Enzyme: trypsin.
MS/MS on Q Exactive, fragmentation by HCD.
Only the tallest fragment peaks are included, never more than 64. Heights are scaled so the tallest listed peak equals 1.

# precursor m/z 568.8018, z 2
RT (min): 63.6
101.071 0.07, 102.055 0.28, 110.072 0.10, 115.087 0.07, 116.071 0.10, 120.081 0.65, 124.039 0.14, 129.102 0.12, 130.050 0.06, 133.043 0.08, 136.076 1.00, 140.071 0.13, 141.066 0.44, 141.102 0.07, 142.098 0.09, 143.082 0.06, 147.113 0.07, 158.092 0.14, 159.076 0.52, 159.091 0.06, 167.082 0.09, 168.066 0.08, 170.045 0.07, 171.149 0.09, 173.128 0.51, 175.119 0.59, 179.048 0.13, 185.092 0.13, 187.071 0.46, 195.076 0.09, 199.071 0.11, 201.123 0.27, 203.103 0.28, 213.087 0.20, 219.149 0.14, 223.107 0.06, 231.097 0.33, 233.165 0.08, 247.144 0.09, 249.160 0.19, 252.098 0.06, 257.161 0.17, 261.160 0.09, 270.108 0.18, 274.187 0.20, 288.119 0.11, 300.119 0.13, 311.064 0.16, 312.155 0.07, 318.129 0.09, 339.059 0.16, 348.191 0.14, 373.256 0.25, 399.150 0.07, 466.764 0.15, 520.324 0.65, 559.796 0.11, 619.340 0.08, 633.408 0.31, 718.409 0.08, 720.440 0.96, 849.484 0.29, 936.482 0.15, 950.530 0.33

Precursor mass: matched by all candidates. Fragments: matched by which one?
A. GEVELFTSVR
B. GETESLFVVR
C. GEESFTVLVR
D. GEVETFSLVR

GETESLFVVR (B).

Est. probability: 0.99
Fragment matches:
  175.119 y1
  274.187 y2
  373.256 y3
  520.324 y4
  633.408 y5
  720.440 y6
  849.484 y7
  950.530 y8
  187.071 b2
  288.119 b3
  158.092 y1-17
  257.161 y2-17
  466.764 y8-18(2+)
  270.108 b3-18
  399.150 b4-18
  159.076 a2
  559.796 precursor-18(2+)
  173.128 SL-28 internal
  201.123 SL internal
  203.103 ET-28 internal
  213.087 ET-18 internal
  219.149 FV-28 internal
  231.097 ET internal
  233.165 LF-28 internal
  247.144 FV internal
  261.160 LF internal
  300.119 TES-18 internal
  318.129 TES internal
  348.191 SLF internal
  102.055 immonium E
  120.081 immonium F